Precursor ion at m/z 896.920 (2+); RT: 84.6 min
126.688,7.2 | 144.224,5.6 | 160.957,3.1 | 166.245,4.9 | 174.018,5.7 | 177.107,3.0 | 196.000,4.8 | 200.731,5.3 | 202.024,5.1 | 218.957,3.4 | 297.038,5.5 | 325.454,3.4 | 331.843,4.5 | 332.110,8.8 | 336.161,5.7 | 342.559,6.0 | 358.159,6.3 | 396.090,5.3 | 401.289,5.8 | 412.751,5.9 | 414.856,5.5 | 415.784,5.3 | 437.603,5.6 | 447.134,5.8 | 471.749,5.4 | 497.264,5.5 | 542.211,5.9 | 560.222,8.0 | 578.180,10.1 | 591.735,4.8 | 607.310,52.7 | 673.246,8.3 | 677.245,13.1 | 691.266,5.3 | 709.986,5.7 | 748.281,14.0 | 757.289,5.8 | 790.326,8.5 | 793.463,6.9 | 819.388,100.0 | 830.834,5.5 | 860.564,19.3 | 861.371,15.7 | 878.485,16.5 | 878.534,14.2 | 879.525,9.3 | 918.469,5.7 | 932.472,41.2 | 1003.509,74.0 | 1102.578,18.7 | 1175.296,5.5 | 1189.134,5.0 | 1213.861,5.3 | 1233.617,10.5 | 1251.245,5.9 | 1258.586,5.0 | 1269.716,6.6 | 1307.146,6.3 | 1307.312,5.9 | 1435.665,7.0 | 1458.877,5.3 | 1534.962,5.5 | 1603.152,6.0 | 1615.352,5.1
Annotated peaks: 607.310 (y5); 819.388 (y7); 932.472 (y8); 1003.509 (y9); 1102.578 (y10); 1233.617 (y11); 1435.665 (y13); 358.159 (b3); 560.222 (b5); 691.266 (b6); 790.326 (b7); 861.371 (b8); 542.211 (b5-H2O); 673.246 (b6-H2O); 332.110 (int(DES)); 447.134 (int(DESD))
Sequence: IDESDMVALPDPDTFK 90%
Calculated monoisotopic mass: 1791.8237 Da
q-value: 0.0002

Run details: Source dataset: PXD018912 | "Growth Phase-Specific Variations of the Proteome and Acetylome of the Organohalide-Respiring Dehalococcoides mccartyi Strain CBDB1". The sample was sourced from Dehalococcoides mccartyi CBDB1. The study examines how the proteome and the lysine acetylome of the organohalide-respiring bacterium Dehalococcoides mccartyi strain CBDB1 change across growth phases when it grows on 1,2,3-trichlorobenzene. Triplicate cultures were harvested in exponential and stationary phase. A second experiment also covered the inoculum and a control culture without electron acceptor, alongside transcript quantification of reductive dehalogenase genes. Recorded for this sample: strain: CBDB1; material: cells; medium: carbonate-buffered synthetic medium with acetate, hydrogen and 1,2,3-trichlorobenzene. Proteolysis: trypsin.